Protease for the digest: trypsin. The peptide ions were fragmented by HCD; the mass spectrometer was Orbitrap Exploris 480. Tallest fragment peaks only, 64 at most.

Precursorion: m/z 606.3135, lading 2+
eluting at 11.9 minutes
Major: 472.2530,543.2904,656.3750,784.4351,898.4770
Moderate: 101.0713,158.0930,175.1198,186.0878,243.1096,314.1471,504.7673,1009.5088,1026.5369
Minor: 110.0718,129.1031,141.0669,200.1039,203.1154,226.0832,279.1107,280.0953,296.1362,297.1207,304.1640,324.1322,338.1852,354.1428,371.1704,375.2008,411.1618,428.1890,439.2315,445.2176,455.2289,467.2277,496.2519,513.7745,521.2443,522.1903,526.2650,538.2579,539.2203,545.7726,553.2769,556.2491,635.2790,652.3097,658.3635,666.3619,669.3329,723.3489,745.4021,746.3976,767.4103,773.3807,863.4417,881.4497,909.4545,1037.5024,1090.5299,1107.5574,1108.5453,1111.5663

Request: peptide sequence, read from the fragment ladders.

Precursor m/z 606.3135 at 2+ works out to 1210.612 Da neutral mass.

y series, C-terminal residue first, counted from water plus a proton (19.018):
y1 175.1198: +156.1020 = R
y2 304.1640: +129.0442 = E
y3 375.2008: +71.0368 = A
y4 472.2530: +97.0522 = P
y5 543.2904: +71.0374 = A
y6 656.3750: +113.0846 = L/I
y7 784.4351: +128.0601 = Q
y8 898.4770: +114.0419 = N
y9 1026.5369: +128.0599 = Q
Final y -> MH+: 185.08 = a gap, perhaps A + N, or G + Q

The b-ion series, read from the N-terminus, with a start of 1.007 (one proton):
b2 186.0878: +185.0805 = a gap, perhaps A + N, or G + Q
b3 314.1471: +128.0593 = Q
b4 428.1890: +114.0419 = N
b5 556.2491: +128.0601 = Q
b6 669.3329: +113.0838 = L/I
b? 1037.5024: +368.1695 = residues left unassigned
How far from the last b ion to MH+ minus water? 156.11 = R

Sequence with mass gaps: <185.0805>QNQLAPAER. I and L are not distinguished.

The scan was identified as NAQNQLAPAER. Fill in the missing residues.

185.0805: NA, 185.080 by calculation
Its calculated mass is 1210.605 Da, and the precursor gives 1210.612.

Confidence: near certain, 99%
Peak labels: 175.1198 (y1), 304.1640 (y2), 375.2008 (y3), 472.2530 (y4), 543.2904 (y5), 656.3750 (y6), 784.4351 (y7), 898.4770 (y8), 1026.5369 (y9), 513.7745 (y9 2+), 186.0878 (b2), 314.1471 (b3), 428.1890 (b4), 556.2491 (b5), 669.3329 (b6), 1037.5024 (b10), 455.2289 (y4-NH3), 526.2650 (y5-NH3), 767.4103 (y7-NH3), 881.4497 (y8-NH3), 1009.5088 (y9-NH3), 504.7673 (y9-H2O 2+), 296.1362 (b3-H2O), 297.1207 (b3-NH3), 411.1618 (b4-NH3), 539.2203 (b5-NH3), 652.3097 (b6-NH3), 723.3489 (b7-NH3), 158.0930 (a2), 200.1039 (int. AQ), 243.1096 (int. QN), 371.1704 (int. QNQ), 101.0713 (imm. Q)